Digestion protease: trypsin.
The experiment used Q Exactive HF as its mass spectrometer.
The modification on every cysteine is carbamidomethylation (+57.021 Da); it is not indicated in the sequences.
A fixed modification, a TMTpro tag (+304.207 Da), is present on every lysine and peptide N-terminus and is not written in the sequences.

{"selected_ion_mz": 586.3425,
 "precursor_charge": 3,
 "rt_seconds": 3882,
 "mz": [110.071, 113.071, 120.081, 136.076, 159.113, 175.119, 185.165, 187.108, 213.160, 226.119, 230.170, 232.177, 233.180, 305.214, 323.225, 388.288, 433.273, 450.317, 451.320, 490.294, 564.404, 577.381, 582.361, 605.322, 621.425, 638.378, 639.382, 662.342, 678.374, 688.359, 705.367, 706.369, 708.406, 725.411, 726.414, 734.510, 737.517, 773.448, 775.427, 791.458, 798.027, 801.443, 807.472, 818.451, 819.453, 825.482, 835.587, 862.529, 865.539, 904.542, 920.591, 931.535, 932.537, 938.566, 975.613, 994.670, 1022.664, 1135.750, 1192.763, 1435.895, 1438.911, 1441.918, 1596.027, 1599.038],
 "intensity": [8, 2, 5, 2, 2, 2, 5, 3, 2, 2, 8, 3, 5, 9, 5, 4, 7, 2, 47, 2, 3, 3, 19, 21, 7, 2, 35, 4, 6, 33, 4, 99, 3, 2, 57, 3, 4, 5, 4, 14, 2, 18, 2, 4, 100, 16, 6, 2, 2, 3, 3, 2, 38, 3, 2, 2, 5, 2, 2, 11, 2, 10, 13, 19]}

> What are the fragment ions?
y1 +K at 451.320; y2 +M at 582.361; y3 +G at 639.382; y4 +S at 726.414; y5 +V at 825.482; y6 +L at 938.566; b1 +Q at 433.273; b2 +G at 490.294; b3 +D at 605.322; b4 +T at 706.369; b5 +I at 819.453; b6 +L at 932.537; y4-H2O at 708.406; y5-H2O at 807.472; b4-H2O at 688.359; b5-H2O at 801.443; a4 at 678.374; a5 at 791.458; a6 at 904.542; internal-VS-CO at 159.113; internal-LV-CO at 185.165; internal-VS at 187.108; internal-LV at 213.160; intact tag at 305.214

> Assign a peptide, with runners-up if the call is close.
QGDTILVSGMK
P(correct): 99%

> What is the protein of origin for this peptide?
Nuclear pore membrane glycoprotein 210 (Nup210, P11654), residues 202 to 212.

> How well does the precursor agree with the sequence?
Compared with the calculated m/z (586.3423), the error amounts to +0.4 ppm.

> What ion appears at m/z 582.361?
The peak at m/z 582.361 comes from y2, that is, the last 2 residues (MK), charge 1+.